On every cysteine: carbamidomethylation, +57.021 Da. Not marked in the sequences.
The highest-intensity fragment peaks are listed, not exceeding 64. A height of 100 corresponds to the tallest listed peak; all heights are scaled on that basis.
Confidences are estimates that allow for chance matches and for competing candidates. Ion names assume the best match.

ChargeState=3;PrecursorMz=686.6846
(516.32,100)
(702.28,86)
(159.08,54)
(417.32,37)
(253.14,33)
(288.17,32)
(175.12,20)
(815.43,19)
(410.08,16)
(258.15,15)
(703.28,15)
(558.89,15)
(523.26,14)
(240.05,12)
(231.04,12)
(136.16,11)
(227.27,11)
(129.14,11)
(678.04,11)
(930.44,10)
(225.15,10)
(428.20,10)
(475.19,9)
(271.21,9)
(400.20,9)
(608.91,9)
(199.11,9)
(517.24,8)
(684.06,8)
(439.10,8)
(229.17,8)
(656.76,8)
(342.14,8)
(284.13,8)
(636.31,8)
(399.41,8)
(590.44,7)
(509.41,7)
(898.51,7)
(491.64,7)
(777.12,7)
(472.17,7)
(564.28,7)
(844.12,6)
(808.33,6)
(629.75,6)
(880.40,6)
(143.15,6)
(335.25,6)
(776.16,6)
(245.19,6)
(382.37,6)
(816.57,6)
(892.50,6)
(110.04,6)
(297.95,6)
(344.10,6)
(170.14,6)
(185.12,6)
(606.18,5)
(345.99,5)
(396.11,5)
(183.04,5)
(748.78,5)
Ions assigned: 175.12 (y1), 288.17 (y2), 417.32 (y3), 516.32 (y4), 702.28 (y5), 815.43 (y6), 930.44 (y7), 258.15 (b2), 428.20 (b4), 898.51 (b8), 240.05 (b2-H2O), 880.40 (b8-H2O), 271.21 (b5^2 or y2-NH3), 400.20 (y3-NH3 or a4), 523.26 (y8^2 or b5-H2O), 159.08 (W immonium), 517.24 (y4 iso1), 703.28 (y5 iso1), 816.57 (y6 iso1)
Candidate: EKAVLLDEDDDLWVELR
How sure: 99%
Mods: none
Calculated monoisotopic mass: 2057.0317 Da
Precursor mass error: +0.1 ppm
Matched intensity: 56%
Bonds covered: 10 of 16
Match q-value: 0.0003
Measured neutral mass: 2057.032 Da

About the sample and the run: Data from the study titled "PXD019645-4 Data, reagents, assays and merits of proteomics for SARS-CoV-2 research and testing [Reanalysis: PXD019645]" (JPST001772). Protease: trypsin. The instrument in this experiment was Orbitrap Fusion Lumos. The fragment scans are low resolution (about ±0.5 m/z).